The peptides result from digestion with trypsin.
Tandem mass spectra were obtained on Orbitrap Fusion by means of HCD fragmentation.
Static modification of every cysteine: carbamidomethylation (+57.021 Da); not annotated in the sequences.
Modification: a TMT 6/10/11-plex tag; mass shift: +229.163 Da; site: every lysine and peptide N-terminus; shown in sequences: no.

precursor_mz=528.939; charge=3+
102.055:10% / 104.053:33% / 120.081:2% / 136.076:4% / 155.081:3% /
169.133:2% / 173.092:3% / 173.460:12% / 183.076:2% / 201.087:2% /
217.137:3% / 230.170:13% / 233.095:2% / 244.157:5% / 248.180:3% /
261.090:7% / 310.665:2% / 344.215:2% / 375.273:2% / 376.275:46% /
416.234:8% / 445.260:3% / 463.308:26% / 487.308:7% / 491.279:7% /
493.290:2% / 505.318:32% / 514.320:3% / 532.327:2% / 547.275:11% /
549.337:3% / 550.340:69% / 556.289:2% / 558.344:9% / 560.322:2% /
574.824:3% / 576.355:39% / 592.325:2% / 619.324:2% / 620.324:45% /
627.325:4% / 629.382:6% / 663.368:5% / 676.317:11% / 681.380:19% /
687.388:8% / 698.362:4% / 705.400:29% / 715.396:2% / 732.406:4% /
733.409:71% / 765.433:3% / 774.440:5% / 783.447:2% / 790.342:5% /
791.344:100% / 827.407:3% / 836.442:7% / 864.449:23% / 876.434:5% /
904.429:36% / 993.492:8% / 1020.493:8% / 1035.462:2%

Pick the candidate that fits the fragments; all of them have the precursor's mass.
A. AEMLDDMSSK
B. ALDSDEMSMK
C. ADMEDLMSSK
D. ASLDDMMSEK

C, ADMEDLMSSK.

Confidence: 0.99
Marked peaks: 791.344 [b5], 550.340 [y3], 376.275 [y1], 904.429 [b6], 104.053 [M immonium], 463.308 [y2], 681.380 [y4], 230.170 [cleaved tag], 547.275 [b3], 676.317 [b4], 102.055 [E immonium], 416.234 [b2], 261.090 [internal ME], 663.368 [y4-H2O], 876.434 [a6], 233.095 [internal ME-CO], 532.327 [y3-H2O], 1035.462 [b7]